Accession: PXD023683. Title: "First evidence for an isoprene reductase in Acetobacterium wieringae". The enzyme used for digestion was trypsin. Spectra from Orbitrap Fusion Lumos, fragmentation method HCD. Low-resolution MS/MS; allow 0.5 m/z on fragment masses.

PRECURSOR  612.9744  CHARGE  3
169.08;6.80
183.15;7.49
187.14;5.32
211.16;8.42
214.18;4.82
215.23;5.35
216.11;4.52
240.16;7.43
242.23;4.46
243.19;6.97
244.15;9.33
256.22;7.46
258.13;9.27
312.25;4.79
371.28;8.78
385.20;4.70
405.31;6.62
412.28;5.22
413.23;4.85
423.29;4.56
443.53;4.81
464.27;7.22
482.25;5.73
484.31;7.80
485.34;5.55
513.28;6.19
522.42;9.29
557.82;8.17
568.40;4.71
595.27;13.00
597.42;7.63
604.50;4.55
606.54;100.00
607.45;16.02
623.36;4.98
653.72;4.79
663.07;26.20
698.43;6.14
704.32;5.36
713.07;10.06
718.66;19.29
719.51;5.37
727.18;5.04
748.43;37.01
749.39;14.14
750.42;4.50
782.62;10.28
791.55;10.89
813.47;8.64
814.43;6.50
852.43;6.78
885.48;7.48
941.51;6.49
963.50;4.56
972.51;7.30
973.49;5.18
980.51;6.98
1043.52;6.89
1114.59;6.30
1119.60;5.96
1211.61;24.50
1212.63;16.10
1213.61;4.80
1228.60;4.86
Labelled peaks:
  405.31 y3
  748.43 y6
  885.48 y7
  972.51 y8
  1043.52 y9
  522.42 y9++
  1114.59 y10
  557.82 y10++
  1211.61 y11
  606.54 y11++
  663.07 y12++
  727.18 y13++
  791.55 y14++
  256.22 b3
  385.20 b4
  513.28 b5
  782.62 y14-H2O++
  749.39 y6 isotope
  973.49 y8 isotope
  1212.63 y11 isotope
What it could be:
- AALEQLPAASHPMDVMR | near certain
Mods: none | Mass error: -0.5 ppm | Bonds covered: 10 of 16 | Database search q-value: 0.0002 | Order not fixed by the main ion series: A1-L3, P12-D14, V15-R17